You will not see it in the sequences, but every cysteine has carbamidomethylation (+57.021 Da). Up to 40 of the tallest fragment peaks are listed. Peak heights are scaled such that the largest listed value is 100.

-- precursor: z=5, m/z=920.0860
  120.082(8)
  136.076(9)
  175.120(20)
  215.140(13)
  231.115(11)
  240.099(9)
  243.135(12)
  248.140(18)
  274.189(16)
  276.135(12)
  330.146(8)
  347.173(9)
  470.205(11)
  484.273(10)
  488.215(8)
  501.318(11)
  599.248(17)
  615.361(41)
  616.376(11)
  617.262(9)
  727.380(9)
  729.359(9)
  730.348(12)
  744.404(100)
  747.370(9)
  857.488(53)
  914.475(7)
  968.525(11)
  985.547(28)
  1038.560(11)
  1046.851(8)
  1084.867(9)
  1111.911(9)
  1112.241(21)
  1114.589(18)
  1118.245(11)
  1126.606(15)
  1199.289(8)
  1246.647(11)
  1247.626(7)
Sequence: QFAGTEILAYVSQVHHVVLPEELVDHENLTLEQIENNIVR
ID confidence: fairly confident, 90%
Calculated mass: 4595.3660 Da
Precursor mass error: +6.0 ppm
Explained intensity: 74%
Bonds covered: 11 of 39
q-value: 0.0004
Order not shown by the fragments: Q1-F2, G4-I7, L8-L31, N37-I38
Matched peaks: 175.12 -> y(1), 274.19 -> y(2), 501.32 -> y(4), 615.36 -> y(5), 744.40 -> y(6), 857.49 -> y(7), 985.55 -> y(8), 1114.59 -> y(9), 276.14 -> b(2), 347.17 -> b(3), 747.37 -> b(7), 727.38 -> y(6)-NH3, 968.53 -> y(8)-NH3, 484.27 -> y(8)-H2O++, 330.15 -> b(3)-NH3, 488.22 -> b(5)-NH3, 617.26 -> b(6)-NH3, 729.36 -> b(7)-H2O, 730.35 -> b(7)-NH3, 1038.56 -> b(19)-NH3++, 248.14 -> a(2), 215.14 -> int(LT), 243.14 -> int(EI), 120.08 -> immonium F, 136.08 -> immonium Y

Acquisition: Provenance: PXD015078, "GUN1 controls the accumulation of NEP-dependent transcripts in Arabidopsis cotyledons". The sample was prepared from Arabidopsis thaliana. Recorded for this sample: strain: Col-0; genotype: wild type; material: seedlings (cotyledons); treatment: none (no lincomycin); time: 6 days after sowing; extract: soluble protein fraction. Protease for the digest: trypsin. The mass spectrometer was Q Exactive.